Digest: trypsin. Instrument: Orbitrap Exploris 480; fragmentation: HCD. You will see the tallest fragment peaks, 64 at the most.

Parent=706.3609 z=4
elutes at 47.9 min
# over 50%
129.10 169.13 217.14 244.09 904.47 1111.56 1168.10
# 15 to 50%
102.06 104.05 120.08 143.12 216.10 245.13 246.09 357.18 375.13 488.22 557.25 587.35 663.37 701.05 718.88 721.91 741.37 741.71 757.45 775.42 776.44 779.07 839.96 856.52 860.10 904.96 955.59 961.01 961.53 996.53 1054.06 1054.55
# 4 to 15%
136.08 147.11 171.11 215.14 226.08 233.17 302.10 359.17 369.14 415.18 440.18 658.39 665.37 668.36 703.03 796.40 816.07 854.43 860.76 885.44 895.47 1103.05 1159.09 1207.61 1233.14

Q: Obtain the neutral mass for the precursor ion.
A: 2821.414 Da, found by subtracting 1.00728 from the m/z and multiplying the difference by 4.

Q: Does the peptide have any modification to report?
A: No modifications to list.

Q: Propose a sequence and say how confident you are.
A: IMNEIDDAIEEITKSSEQISKDVSK 99%

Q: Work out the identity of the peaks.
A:
102.06 → imm. E
104.05 → imm. M
129.10 → y1-H2O
147.11 → y1
215.14 → IT internal
216.10 → NE-CO internal
217.14 → a2
226.08 → NE-H2O internal
244.09 → NE internal
245.13 → b2
246.09 → MN internal
302.10 → DDA internal
357.18 → NEI internal
359.17 → b3
375.13 → MNE internal
415.18 → IDDA internal
488.22 → b4
663.37 → y6
668.36 → y12²⁺
703.03 → y19³⁺
718.88 → y13²⁺
741.37 → y20³⁺
775.42 → y14²⁺
776.44 → y7
779.07 → y21³⁺
839.96 → y15²⁺
860.10 → y23³⁺
895.47 → y16-H2O²⁺
904.47 → y16²⁺
961.01 → y17²⁺
996.53 → y18²⁺
1054.06 → y19²⁺
1054.55 → y19²⁺ M+1
1103.05 → y20-NH3²⁺
1111.56 → y20²⁺
1159.09 → y21-H2O²⁺
1168.10 → y21²⁺
1207.61 → y11

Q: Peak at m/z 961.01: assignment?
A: It is y17²⁺ at m/z 961.01: the last 17 residues (IEEITKSSEQISKDVSK), charge 2+.

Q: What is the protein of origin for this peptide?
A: Methyl-accepting chemotaxis protein (MCP) (MMP0929, Q6LYQ9, Methanococcus maripaludis), residues 451 to 475.

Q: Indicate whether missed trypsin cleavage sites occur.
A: No cut occurred after K14 and K21, so the count is 2.

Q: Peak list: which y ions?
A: y1, y6, y7, y11, y12, y13, y14, y15, y16, y17, y18, y19, y20, y21 and y23.